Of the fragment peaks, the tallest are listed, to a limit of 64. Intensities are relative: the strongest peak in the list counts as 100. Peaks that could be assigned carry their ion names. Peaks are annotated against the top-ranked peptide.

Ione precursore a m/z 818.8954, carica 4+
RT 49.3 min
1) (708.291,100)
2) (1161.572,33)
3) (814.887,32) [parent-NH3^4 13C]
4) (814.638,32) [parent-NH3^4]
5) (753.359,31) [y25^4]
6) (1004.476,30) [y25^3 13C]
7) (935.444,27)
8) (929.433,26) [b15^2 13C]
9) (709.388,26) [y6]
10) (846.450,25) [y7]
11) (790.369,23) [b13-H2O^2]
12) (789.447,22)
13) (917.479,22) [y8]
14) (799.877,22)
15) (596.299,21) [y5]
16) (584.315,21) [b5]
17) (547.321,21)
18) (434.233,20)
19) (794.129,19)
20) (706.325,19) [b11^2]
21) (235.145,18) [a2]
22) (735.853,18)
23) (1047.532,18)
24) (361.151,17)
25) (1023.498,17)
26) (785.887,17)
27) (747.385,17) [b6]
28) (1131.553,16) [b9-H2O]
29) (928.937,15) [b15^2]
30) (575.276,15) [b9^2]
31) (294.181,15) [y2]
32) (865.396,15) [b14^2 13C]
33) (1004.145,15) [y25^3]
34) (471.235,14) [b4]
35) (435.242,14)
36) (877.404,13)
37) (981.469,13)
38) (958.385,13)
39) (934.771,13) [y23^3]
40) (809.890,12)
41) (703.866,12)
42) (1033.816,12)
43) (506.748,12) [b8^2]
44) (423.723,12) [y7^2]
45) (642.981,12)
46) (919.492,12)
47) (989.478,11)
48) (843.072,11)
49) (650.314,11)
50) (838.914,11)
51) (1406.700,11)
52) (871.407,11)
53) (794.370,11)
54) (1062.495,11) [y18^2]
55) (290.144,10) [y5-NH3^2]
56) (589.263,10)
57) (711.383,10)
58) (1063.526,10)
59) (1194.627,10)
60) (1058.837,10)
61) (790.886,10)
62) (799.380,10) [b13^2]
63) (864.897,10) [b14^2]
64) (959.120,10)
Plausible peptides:
1. VYAHIYHQHFDSVMQLQEEAHLNTSFK 99%
Elemental formula: C148H214N40O43S
Calculated mass: 3271.5509 Da
Explained intensity: 46%
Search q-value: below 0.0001
Protein's organism: Homo sapiens
Neutral mass: 3271.552 Da
Residues whose order the peaks leave open: V1-Y2, A3-H4, H7-Q8, F10-D11, S12-V13, L16-E19, N23-S25, F26-K27
Probably co-isolated: TQMLDQEELLASTR, 2+, precursor 817.90. Ions: b3 = 361.151; y4 = 434.233; y5 = 547.321; b5 = 589.263; y7 = 789.447; y10 = 1161.572

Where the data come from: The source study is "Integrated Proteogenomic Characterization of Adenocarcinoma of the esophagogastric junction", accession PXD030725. The origin of the sample is Homo sapiens. Recorded for this sample: material: esophagogastric junction tissue. Proteins were digested with trypsin. Instrument used: autoflex.